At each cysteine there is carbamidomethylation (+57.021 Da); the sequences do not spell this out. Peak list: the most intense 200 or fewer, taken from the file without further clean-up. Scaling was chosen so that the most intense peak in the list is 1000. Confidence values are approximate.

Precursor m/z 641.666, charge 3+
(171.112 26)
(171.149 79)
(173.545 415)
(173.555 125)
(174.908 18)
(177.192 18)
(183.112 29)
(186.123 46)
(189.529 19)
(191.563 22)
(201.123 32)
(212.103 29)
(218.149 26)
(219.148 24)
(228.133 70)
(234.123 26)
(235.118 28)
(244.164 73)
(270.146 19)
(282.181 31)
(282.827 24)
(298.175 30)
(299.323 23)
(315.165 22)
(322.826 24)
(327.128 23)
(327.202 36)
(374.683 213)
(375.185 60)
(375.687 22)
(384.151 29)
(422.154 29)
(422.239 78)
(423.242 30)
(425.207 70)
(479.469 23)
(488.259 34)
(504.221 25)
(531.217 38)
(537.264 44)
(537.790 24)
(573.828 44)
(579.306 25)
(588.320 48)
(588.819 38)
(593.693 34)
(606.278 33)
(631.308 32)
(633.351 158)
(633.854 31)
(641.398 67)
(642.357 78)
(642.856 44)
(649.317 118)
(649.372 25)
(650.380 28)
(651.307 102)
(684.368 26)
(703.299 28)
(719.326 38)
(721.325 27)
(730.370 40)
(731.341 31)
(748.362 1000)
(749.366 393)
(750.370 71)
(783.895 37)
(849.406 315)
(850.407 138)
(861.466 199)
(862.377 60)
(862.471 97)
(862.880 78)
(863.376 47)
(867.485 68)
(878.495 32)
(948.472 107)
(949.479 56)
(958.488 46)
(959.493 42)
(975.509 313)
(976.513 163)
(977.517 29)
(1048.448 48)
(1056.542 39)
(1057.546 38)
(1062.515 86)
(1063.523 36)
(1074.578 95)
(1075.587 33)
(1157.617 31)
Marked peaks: 218.149: y2 +AK | 183.112: y3(2+) +F | 422.239: y4 +G | 537.264: y5 +D | 651.307: y6 +N | 748.362: y7 +P | 374.683: y7(2+) | 849.406: y8 +T | 425.207: y8(2+) | 948.472: y9 +V | 1062.515: y10 +N | 649.317: b5 | 861.466: b7 +VL | 975.509: b8 +N | 488.259: b8(2+) | 1074.578: b9 +V | 537.790: b9(2+) | 588.320: b10(2+) +T | 201.123: y2-NH3 | 631.308: b5-H2O | 730.370: b6-H2O | 958.488: b8-NH3 | 1157.617: b10-H2O | 579.306: b10-H2O(2+) | 212.103: PN internal | 228.133: LN internal | 298.175: VTP internal | 315.165: NVT internal | 327.128: PND internal | 327.202: VLN internal | 384.151: PNDG internal | 422.154: YEE internal | 531.217: PNDGF internal | 375.185: y7(2+) iso1 | 375.687: y7(2+) iso2 | 423.242: y4 iso1 | 588.819: b10(2+) iso1 | 749.366: y7 iso1 | 750.370: y7 iso2 | 850.407: y8 iso1 | 862.471: b7 iso1 | 949.479: y9 iso1 | 959.493: b8-NH3 iso1 | 976.513: b8 iso1 | 977.517: b8 iso2 | 1063.523: y10 iso1 | 1075.587: b9 iso1
Proposed peptide: KVYEEVLNVTPNDGFAK
Match confidence: very strong
Other possibilities: none found
Molecular formula: C87H135N21O28
Share of listed intensity explained: 67%
Backbone bonds with an ion: 10 of 16
Protein: Aspartyl/asparaginyl beta-hydroxylase (Asph, Q8BSY0)
Species: Mus musculus
Stretches of unproven order: K1-E5, V6-L7, A16-K17

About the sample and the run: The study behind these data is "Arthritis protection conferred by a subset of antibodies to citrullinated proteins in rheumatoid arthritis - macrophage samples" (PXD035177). The specimen is from Mus musculus. The study tests whether monoclonal anti-citrullinated protein antibodies from rheumatoid arthritis patients are pathogenic or protective in mouse arthritis models. For this dataset, proteins from LPS-stimulated mouse macrophages were immunoprecipitated with biotinylated monoclonal antibodies (E4, the L2 antibody and the E4 mutant) to compare which proteins each antibody binds. Sample details: material: macrophage protein extract; treatment: LPS stimulation overnight; dose: 500 ng/ml LPS; extract: immunoprecipitation with biotinylated monoclonal antibody. The protease used was trypsin. Spectra were acquired by HCD fragmentation; the instrument was Orbitrap Fusion Lumos.